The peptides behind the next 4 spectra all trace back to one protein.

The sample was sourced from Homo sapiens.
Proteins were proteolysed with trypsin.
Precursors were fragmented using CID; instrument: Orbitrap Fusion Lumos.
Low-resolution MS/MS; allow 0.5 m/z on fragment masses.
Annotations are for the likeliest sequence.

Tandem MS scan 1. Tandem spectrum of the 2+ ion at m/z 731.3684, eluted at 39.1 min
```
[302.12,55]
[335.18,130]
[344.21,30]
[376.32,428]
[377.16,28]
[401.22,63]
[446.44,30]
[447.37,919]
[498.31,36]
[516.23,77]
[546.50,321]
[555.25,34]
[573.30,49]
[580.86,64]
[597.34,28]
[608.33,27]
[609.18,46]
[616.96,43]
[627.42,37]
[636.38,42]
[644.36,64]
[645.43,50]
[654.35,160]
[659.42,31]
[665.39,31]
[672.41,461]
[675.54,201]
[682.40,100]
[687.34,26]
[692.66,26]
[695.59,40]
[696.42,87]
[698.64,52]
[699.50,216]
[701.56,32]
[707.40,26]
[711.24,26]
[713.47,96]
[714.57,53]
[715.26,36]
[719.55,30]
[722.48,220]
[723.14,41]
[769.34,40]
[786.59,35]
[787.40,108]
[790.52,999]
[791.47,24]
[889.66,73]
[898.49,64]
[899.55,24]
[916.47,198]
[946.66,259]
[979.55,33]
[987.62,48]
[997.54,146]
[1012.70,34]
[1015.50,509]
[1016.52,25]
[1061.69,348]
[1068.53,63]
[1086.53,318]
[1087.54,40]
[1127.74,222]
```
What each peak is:
m/z 376.32: y1 +K(+229.16)
m/z 447.37: y2 +A
m/z 546.50: y3 +V
m/z 675.54: y4 +E
m/z 790.52: y5 +D
m/z 889.66: y6 +V
m/z 946.66: y7 +G
m/z 1061.69: y8 +D
m/z 302.12: b3 +GDE
m/z 401.22: b4 +V
m/z 516.23: b5 +D
m/z 573.30: b6 +G
m/z 672.41: b7 +V
m/z 787.40: b8 +D
m/z 916.47: b9 +E
m/z 1015.50: b10 +V
m/z 1086.53: b11 +A
m/z 498.31: b5-H2O
m/z 555.25: b6-H2O
m/z 654.35: b7-H2O
m/z 769.34: b8-H2O
m/z 898.49: b9-H2O
m/z 997.54: b10-H2O
m/z 1068.53: b11-H2O
m/z 644.36: a7
m/z 722.48: precursor-H2O²⁺
m/z 377.16: y1+i
m/z 791.47: y5+i
m/z 899.55: b9-H2O+i
m/z 1016.52: b10+i
m/z 1087.54: b11+i
Best hit: GDEVDGVDEVAK(+229.16), probability 99%

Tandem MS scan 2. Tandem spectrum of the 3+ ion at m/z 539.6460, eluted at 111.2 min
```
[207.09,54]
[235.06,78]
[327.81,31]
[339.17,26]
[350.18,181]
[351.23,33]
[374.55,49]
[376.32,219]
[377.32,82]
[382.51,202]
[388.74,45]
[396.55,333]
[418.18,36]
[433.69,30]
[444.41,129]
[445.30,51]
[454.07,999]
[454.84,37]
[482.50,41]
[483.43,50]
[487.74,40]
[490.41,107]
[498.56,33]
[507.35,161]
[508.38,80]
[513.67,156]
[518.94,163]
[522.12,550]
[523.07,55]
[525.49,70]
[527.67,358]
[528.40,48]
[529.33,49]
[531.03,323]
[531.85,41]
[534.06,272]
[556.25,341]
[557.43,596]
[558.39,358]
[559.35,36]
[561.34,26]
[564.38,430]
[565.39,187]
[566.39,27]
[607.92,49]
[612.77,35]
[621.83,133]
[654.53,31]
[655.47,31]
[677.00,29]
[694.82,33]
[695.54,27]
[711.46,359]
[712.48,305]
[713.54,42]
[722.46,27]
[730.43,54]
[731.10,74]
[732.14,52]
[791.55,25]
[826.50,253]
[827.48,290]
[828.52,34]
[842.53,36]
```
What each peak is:
m/z 376.32: y1 +K(+229.16)
m/z 507.35: y2 +M
m/z 564.38: y3 +G
m/z 711.46: y4 +F
m/z 826.50: y5 +D
m/z 531.03: y7²⁺ +PH
m/z 444.41: b2 +(+229.16)-TL
m/z 557.43: b3 +I
m/z 654.53: b4 +P
m/z 791.55: b5 +H
m/z 396.55: b5²⁺
m/z 454.07: b6²⁺ +D
m/z 527.67: b7²⁺ +F
m/z 556.25: b8²⁺ +G
m/z 621.83: b9²⁺ +M
m/z 490.41: y2-NH3
m/z 534.06: precursor-H2O³⁺
m/z 445.30: b2+i
m/z 565.39: y3+i
Best hit: (+229.16)-TLIPHDFGMK(+229.16), probability 99%

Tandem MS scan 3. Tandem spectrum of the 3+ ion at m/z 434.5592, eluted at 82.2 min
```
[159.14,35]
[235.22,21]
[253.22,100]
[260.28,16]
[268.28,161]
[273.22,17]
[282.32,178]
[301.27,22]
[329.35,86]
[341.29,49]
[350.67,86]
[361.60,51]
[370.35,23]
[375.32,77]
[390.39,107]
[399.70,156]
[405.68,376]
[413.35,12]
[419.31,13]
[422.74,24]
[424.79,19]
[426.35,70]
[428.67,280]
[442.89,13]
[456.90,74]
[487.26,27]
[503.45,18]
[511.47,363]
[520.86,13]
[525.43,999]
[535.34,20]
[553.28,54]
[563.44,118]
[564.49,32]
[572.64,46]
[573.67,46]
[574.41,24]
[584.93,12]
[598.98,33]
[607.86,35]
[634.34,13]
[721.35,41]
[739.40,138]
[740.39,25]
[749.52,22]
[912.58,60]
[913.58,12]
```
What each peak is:
m/z 253.22: y2 +FS
m/z 390.39: y3 +H
m/z 553.28: y4 +Y
m/z 739.40: y5 +W
m/z 370.35: y5²⁺
m/z 487.26: y7²⁺ +PH
m/z 329.35: b1 +(+229.16)-V
m/z 426.35: b2 +P
m/z 563.44: b3 +H
m/z 282.32: b3²⁺
m/z 749.52: b4 +W
m/z 375.32: b4²⁺
m/z 912.58: b5 +Y
m/z 456.90: b5²⁺
m/z 525.43: b6²⁺ +H
m/z 350.67: b6³⁺
m/z 598.98: b7²⁺ +F
m/z 399.70: b7³⁺
m/z 235.22: y2-H2O
m/z 268.28: y4-H2O²⁺
m/z 721.35: y5-H2O
m/z 301.27: a1
m/z 428.67: precursor-H2O³⁺
m/z 159.14: immonium W
m/z 564.49: b3+i
m/z 740.39: y5+i
m/z 913.58: b5+i
Best hit: (+229.16)-VPHWYHFS, probability 99%

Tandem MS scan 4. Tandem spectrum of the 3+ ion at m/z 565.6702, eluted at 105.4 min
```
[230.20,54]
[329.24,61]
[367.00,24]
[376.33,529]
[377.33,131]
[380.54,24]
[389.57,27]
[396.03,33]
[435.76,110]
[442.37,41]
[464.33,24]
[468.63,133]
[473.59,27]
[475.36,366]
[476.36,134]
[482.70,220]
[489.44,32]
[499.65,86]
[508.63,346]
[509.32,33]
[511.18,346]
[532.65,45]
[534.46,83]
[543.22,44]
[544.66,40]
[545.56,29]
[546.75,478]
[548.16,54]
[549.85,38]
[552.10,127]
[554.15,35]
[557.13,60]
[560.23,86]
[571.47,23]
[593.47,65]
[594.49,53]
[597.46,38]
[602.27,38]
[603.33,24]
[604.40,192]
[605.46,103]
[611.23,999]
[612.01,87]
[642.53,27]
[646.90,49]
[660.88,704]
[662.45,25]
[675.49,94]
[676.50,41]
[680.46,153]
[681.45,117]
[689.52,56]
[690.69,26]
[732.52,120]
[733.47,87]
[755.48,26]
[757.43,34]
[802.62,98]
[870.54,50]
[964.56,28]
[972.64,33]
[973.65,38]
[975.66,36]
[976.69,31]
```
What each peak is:
m/z 376.33: y1 +K(+229.16)
m/z 475.36: y2 +V
m/z 604.40: y3 +E
m/z 675.49: y4 +A
m/z 732.52: y5 +G
m/z 367.00: y5²⁺
m/z 508.63: y7²⁺ +PW
m/z 552.10: y8²⁺ +S
m/z 593.47: b3 +(+229.16)-HIL
m/z 680.46: b4 +S
m/z 482.70: b6²⁺ +PW
m/z 511.18: b7²⁺ +G
m/z 546.75: b8²⁺ +A
m/z 611.23: b9²⁺ +E
m/z 662.45: b4-H2O
m/z 377.33: y1+i
m/z 476.36: y2+i
m/z 676.50: y4+i
Best hit: (+229.16)-HILSPWGAEVK(+229.16), probability 99%

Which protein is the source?
Poly [ADP-ribose] polymerase 1 (PARP1, P09874).

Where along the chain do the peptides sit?
VPHWYHFS (48-55), GDEVDGVDEVAK (210-221), HILSPWGAEVK (476-486), TLIPHDFGMK (738-747).

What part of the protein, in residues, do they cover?
4% of the protein: 41 of 1014 residues.